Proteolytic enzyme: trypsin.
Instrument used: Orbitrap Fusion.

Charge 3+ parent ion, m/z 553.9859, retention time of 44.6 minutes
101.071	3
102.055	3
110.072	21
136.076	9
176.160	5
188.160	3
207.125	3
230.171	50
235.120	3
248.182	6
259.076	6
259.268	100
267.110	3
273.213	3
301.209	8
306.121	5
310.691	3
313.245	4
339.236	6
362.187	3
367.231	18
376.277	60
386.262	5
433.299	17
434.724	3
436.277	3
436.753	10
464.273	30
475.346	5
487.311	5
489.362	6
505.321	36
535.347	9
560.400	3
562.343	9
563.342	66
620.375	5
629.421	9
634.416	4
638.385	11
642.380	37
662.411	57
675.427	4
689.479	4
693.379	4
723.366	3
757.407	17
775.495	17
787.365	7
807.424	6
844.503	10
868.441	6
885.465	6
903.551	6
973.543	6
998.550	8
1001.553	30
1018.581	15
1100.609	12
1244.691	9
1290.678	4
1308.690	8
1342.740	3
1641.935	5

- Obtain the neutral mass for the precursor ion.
  1658.936 Da, obtained as 3 × (m/z − 1.00728).

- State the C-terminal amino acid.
  Lysine, i.e. K.

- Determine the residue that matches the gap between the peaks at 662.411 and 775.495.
  The interval measures 113.084 and matches leucine or isoleucine (L/I), residue mass 113.084.

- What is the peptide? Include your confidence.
  [+229.1629]-AYVVLQN[+0.9840]HEK[+229.1629] [almost certain]

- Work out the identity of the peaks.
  [(101.07, "immonium Q"), (102.06, "immonium E"), (110.07, "immonium H"), (136.08, "immonium Y"), (230.17, "intact tag"), (267.11, "internal HE"), (273.21, "a1"), (301.21, "b1"), (376.28, "y1"), (434.72, "y5-17^2"), (436.28, "a2"), (464.27, "b2"), (487.31, "y2-18"), (505.32, "y2"), (535.35, "a3"), (563.34, "b3"), (634.42, "a4"), (642.38, "y3"), (662.41, "b4"), (757.41, "y4"), (775.50, "b5"), (868.44, "y5-17"), (885.47, "y5"), (903.55, "b6"), (998.55, "y6"), (1001.55, "b7-17"), (1018.58, "b7")]

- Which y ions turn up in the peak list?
  y1, y2, y3, y4, y5 and y6.

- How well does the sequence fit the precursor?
  Calc. m/z 553.9872, error -2.3 ppm.